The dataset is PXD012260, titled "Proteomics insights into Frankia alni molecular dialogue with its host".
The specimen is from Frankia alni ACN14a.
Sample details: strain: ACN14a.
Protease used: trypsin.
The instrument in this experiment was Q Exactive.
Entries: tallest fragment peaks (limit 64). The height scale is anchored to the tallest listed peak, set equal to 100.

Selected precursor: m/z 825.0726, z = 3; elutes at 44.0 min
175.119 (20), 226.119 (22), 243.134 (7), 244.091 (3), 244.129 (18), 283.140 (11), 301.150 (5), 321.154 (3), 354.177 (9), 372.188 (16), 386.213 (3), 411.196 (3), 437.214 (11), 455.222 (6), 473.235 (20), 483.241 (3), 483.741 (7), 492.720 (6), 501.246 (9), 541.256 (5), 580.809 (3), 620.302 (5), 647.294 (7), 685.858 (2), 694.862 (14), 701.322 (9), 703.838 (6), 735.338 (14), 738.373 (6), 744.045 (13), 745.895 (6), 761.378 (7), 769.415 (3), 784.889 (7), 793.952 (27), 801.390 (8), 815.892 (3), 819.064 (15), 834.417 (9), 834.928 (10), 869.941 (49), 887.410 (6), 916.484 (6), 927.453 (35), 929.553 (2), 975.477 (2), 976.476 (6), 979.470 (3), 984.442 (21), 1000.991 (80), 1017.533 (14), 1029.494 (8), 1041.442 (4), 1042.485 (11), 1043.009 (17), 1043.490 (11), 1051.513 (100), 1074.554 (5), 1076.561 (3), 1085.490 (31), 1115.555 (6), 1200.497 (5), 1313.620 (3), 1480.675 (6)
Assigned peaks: 175.119 y1, 244.091 b3, 244.129 internal DK, 301.150 internal GDK, 321.154 y2-NH3, 354.177 b4-H2O, 372.188 b4, 455.222 b5-H2O, 473.235 b5, 492.720 y8++, 501.246 y3, 580.809 b11++, 620.302 b6, 685.858 b13-H2O++, 694.862 b13++, 701.322 y5, 735.338 b7, 744.045 y19+++, 784.889 y13++, 801.390 y21+++, 819.064 precursor-H2O+++, 834.417 y14++, 869.941 y15++, 927.453 y16++, 984.442 y8, 1000.991 y17++, 1043.009 y18-NH3++, 1051.513 y18++, 1085.490 y9, 1115.555 y19++
Sequence: AGDKTFDAVVRIDTPGEAEYYR
Confidence in the match: confident
Modified residues: none; Intensity explained: 70%; Bonds covered: 14 of 21; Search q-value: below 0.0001; From protein: Aconitate hydratase A (acnA, Q0RP21); Protein positions: 893-914; Species: Frankia alni; Neutral mass: 2472.196 Da; Residues whose order the peaks leave open: G2-D3, V10-R11, I12-D13, P15-E17, A18-E19